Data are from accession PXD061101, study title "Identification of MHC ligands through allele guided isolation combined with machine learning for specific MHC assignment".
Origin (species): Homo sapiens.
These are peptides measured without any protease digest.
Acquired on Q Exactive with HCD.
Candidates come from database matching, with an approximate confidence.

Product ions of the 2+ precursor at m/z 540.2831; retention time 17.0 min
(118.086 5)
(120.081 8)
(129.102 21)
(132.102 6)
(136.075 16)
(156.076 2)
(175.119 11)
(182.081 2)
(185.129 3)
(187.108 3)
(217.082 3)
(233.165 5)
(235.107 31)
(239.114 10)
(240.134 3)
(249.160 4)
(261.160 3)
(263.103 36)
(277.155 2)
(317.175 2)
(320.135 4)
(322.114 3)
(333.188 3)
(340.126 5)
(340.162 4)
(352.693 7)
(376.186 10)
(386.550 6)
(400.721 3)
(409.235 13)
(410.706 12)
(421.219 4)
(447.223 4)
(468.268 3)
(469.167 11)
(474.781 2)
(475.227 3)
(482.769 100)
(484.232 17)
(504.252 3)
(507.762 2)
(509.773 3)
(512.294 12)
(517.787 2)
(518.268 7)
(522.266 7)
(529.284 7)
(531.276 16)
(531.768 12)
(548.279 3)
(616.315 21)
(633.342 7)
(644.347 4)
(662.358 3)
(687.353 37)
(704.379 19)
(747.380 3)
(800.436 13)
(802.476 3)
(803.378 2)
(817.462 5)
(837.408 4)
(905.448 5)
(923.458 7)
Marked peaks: {"175.12": "y1 +R", "333.19": "y3 +TG", "633.34": "y6 +SGR", "317.18": "y6 2+", "704.38": "y7 +A", "352.69": "y7 2+", "817.46": "y8 +I", "409.24": "y8 2+", "482.77": "y9 2+ +F", "263.10": "b2 +DF", "376.19": "b3 +I", "447.22": "b4 +A", "747.38": "b7 +SGR", "905.45": "b9 +TG", "529.28": "y5-NH3", "616.32": "y6-NH3", "687.35": "y7-NH3", "800.44": "y8-NH3", "400.72": "y8-NH3 2+", "235.11": "a2", "531.28": "precursor-H2O 2+", "531.77": "precursor-NH3 2+", "185.13": "int(IA)", "233.17": "int(FI-CO)", "261.16": "int(FI)", "120.08": "imm F"}
Assignment: DFIASGRTGR
Chance of being right: 0.99
PTMs: none
Chemical formula: C45H74N16O15
Theoretical neutral mass: 1078.5520 Da
Bonds covered: 6 of 9
Taxon: Homo sapiens
Observed mass: 1078.552 Da